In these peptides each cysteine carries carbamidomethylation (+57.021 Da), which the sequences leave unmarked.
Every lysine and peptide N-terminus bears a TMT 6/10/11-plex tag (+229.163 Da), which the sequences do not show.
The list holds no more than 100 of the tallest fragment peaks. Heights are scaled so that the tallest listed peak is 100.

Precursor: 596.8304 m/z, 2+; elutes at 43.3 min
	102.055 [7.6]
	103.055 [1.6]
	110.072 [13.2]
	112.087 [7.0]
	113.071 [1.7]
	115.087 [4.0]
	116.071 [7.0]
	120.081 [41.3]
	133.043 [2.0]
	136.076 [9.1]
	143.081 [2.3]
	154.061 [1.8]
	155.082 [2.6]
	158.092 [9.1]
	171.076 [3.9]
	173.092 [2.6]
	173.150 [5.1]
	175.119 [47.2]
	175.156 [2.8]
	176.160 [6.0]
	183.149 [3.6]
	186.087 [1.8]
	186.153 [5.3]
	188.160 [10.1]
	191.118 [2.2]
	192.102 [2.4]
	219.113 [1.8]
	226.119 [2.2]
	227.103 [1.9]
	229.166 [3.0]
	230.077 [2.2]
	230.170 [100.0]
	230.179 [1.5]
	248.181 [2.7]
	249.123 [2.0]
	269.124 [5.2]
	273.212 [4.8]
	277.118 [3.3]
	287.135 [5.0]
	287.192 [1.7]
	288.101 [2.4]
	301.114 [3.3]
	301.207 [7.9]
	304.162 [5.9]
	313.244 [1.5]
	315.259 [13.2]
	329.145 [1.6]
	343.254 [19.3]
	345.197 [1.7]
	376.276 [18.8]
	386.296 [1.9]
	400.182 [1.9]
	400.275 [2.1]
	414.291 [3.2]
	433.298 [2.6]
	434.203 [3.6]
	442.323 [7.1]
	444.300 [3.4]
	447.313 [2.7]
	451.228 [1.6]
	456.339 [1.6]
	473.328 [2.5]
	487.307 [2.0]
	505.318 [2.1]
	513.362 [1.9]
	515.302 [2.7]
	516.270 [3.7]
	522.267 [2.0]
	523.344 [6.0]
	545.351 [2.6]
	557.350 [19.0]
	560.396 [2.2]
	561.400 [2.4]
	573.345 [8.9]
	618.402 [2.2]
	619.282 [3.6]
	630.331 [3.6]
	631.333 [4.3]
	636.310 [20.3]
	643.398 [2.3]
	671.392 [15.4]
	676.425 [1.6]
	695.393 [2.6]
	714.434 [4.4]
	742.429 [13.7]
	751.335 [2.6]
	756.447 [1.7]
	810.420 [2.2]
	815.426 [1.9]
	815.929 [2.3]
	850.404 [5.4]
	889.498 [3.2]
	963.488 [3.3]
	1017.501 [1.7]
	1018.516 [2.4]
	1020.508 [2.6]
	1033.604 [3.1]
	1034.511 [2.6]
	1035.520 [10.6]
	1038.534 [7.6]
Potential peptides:
1) LVDNAFQ(+0.98)R [99%]
PTMs: deamidation on Q7
Formula: C50[13C]4H86N13[15N]O16
Calculated monoisotopic mass: 1191.6451 Da
Explained intensity: 57%
Bond coverage: 7 of 7
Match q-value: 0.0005
Observed mass: 1191.646 Da
Order taken from the database: none
Assignments: y1 175.119, y2 304.162, y3 451.228, y4 522.267, y5 636.310, y6 751.335, y7 850.404, b1 343.254, b2 442.323, b3 557.350, b4 671.392, b5 742.429, b6 889.498, y1-NH3 158.092, y2-NH3 287.135, y3-NH3 434.203, y5-NH3 619.282, a1 315.259, a4 643.398, a5 714.434, int(DNA) 301.114, int(VDN) 329.145, int(VDNA) 400.182, Imm-R-NH3 112.087, Imm-F 120.081, cleaved tag 230.170

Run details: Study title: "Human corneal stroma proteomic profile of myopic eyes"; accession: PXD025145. The sample derives from Homo sapiens. The sample: run type: fraction series; material: corneal stroma tissue (surgical lenticule); clinical group: myopia; tmt channels: low myopia (3 pools) and high myopia (3 pools); fraction: fraction 5. Digest: trypsin. Instrument = Q Exactive; fragmentation = HCD.